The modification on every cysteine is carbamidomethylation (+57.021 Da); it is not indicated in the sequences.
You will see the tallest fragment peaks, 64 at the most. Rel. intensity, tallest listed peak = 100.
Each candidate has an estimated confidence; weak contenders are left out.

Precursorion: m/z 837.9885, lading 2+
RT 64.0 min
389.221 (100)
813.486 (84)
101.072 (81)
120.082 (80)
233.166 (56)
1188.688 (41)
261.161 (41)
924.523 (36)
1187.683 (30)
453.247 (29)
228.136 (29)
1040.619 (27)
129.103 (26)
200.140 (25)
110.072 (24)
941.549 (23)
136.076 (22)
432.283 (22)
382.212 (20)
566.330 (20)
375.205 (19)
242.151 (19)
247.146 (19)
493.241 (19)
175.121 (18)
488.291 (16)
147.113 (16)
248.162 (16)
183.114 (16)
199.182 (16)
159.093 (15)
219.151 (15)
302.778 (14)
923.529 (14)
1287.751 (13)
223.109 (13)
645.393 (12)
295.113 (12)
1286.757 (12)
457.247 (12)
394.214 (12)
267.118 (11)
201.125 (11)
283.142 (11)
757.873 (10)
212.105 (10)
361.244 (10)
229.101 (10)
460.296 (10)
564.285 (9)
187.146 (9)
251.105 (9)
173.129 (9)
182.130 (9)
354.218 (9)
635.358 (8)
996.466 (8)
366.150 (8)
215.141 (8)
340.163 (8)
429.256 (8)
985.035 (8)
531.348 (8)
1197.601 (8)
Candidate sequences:
1. FLQVFVQPANVAITK | almost certain
Mods: none
Chemical formula: C80H127N19O20
Mass error: +7.1 ppm
Bond coverage: 12 of 14
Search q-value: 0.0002
Order not fixed by the main ion series: F1-L2, P8-A9
Peaks accounted for:
389.221 (100) (b3)
813.486 (84) (y8)
101.072 (81) (immonium Q)
120.082 (80) (immonium F)
233.166 (56) (a2)
1188.688 (41) (y11 iso1)
261.161 (41) (b2)
924.523 (36) (y9-17)
1187.683 (30) (y11)
453.247 (29) (int(PANVA))
228.136 (29) (int(QV))
1040.619 (27) (y10)
129.103 (26) (y1-18)
200.140 (25) (int(QV-28))
110.072 (24) (?)
941.549 (23) (y9)
136.076 (22) (?)
432.283 (22) (y4)
382.212 (20) (int(PANV))
566.330 (20) (int(PANVAI))
375.205 (19) (int(QVF))
242.151 (19) (int(LQ))
247.146 (19) (int(VF))
493.241 (19) (?)
175.121 (18) (?)
488.291 (16) (b4)
147.113 (16) (y1)
248.162 (16) (y2)
183.114 (16) (?)
199.182 (16) (?)
159.093 (15) (?)
219.151 (15) (int(VF-28))
302.778 (14) (?)
923.529 (14) (y9-18)
1287.751 (13) (y12 iso1)
223.109 (13) (?)
645.393 (12) (y6)
295.113 (12) (?)
1286.757 (12) (y12)
457.247 (12) (?)
394.214 (12) (?)
267.118 (11) (?)
201.125 (11) (?)
283.142 (11) (int(PAN))
757.873 (10) (?)
212.105 (10) (?)
361.244 (10) (y3)
229.101 (10) (?)
460.296 (10) (a4)
564.285 (9) (?)
187.146 (9) (int(IT-28))
251.105 (9) (?)
173.129 (9) (?)
182.130 (9) (?)
354.218 (9) (?)
635.358 (8) (b5)
996.466 (8) (?)
366.150 (8) (?)
215.141 (8) (int(IT))
340.163 (8) (?)
429.256 (8) (?)
985.035 (8) (?)
531.348 (8) (y5)
1197.601 (8) (?)

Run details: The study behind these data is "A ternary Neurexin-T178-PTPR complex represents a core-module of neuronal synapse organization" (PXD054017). The study covers Mus musculus and Rattus norvegicus. Enzyme used for proteolysis: trypsin. Fragmentation = HCD.